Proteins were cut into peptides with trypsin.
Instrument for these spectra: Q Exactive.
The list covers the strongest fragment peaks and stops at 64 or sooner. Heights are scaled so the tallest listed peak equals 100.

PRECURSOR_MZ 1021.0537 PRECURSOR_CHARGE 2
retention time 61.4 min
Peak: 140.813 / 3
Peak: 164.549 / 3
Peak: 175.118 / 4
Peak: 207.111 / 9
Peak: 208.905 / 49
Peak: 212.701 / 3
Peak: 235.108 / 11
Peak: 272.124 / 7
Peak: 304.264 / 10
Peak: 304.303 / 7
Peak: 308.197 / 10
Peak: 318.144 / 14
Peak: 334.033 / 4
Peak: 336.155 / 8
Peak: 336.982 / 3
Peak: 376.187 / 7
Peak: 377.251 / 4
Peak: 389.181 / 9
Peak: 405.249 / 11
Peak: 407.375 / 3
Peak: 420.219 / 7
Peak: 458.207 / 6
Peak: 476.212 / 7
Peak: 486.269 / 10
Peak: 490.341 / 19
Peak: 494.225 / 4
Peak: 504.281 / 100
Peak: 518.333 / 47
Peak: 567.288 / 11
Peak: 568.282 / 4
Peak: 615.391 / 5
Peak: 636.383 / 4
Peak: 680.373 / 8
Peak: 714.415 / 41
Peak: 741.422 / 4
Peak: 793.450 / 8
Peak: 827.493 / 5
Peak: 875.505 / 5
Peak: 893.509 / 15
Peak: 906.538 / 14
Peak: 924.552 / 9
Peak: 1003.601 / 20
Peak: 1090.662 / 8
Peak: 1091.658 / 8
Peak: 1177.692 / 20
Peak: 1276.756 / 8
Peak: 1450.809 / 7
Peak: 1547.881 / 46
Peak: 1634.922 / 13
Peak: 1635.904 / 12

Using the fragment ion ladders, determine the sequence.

From precursor m/z 1021.0537 and charge 2+, the neutral mass comes to 2040.093 Da.

y series | from C-terminus | start H2O + H+ (19.018):
y1 175.118: +156.100 = R
y? 420.219: +245.101 = perhaps M + N (order unknown)
y? 567.288: +147.069 = F
y? 680.373: +113.085 = L/I
y? 793.450: +113.077 = L/I
y? 906.538: +113.088 = L/I
y? 1090.662: +184.124 = perhaps A + L/I (order unknown)
y? 1177.692: +87.030 = S
y? 1276.756: +99.064 = V
y? 1450.809: +174.053 = perhaps S + S
y? 1547.881: +97.072 = P
y? 1634.922: +87.041 = S
From the last y ion up to MH+: 406.18 = a gap that this step does not resolve

Reading from the N-terminal end, the b series starts at a proton (1.007):
b2 235.108: +234.101 = perhaps A + Y, or F + S, or H + P (order unknown)
b3 336.155: +101.047 = T
b5 494.225: +158.070 = perhaps A + S, or G + T (order unknown)

From b 336.155, y 1634.922 and the neutral mass: 71.03 = A

Sequence with mass gaps: [234.101]TASP[174.053]VS[184.124]LLLF[245.101]R. L = Leu or Ile.

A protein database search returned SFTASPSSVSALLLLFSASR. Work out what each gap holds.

234.101: SF, 234.100 by calculation
174.053: SS, 174.064 by calculation
184.124: AL, 184.121 by calculation
245.101: SAS, 245.101 by calculation
Its calculated mass is 2040.089 Da, and the precursor gives 2040.093.

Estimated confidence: almost certain
Matched peaks: y1 = 175.12 | a2 = 207.11 | b2 = 235.11 | int(SPS) = 272.12 | b3-H2O = 318.14 | b3 = 336.16 | b4-H2O = 389.18 | y4 = 420.22 | b5-H2O = 476.21 | b5 = 494.23 | y5 = 567.29 | y6 = 680.37 | y7 = 793.45 | y8 = 906.54 | y10 = 1090.66 | y10 isotope = 1091.66 | y11 = 1177.69 | y12 = 1276.76 | y14 = 1450.81 | y15 = 1547.88 | y16 = 1634.92